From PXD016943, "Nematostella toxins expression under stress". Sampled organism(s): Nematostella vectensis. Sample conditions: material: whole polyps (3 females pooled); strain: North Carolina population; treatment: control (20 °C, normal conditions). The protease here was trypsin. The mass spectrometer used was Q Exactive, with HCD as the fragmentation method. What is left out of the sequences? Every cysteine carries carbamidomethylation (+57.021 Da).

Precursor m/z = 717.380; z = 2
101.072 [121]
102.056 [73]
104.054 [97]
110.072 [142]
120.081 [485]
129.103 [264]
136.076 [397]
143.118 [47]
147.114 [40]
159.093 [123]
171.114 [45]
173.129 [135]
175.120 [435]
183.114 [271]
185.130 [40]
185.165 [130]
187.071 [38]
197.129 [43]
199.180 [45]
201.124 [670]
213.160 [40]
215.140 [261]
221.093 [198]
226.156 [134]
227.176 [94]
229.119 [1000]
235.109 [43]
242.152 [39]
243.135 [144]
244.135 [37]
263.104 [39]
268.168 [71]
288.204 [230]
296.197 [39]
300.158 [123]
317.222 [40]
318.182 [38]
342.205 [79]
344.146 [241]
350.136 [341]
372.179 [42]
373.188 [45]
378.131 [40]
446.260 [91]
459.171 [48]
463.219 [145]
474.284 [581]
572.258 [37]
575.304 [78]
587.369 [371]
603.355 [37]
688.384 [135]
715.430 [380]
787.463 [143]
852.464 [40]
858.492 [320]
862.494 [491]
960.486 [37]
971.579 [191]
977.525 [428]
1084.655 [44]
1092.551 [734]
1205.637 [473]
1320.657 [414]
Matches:
#1 IDLDDFQIWLR (99%)
Modifications: none
Formula: C67H100N16O19
Theoretical neutral mass: 1432.7351 Da
Matched intensity: 62%
Bond coverage: 10 of 10
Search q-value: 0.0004
Source protein: Spectrin beta chain (NEMVEDRAFT_v1g165235, A7S1C0)
Location: 1049-1059
Taxon: Nematostella vectensis
Measured neutral mass: 1432.745 Da
Annotated peaks: 101.072 = immonium Q; 120.081 = immonium F; 159.093 = immonium W; 175.120 = y1; 201.124 = a2; 229.119 = b2; 235.109 = int(DF-CO); 242.152 = int(QI); 263.104 = int(DF); 288.204 = y2; 342.205 = b3; 344.146 = int(DLD); 378.131 = int(DDF); 459.171 = int(DLDD); 474.284 = y3; 572.258 = b5; 575.304 = int(FQIW); 587.369 = y4; 715.430 = y5; 862.494 = y6; 977.525 = y7; 1092.551 = y8; 1205.637 = y9; 1320.657 = y10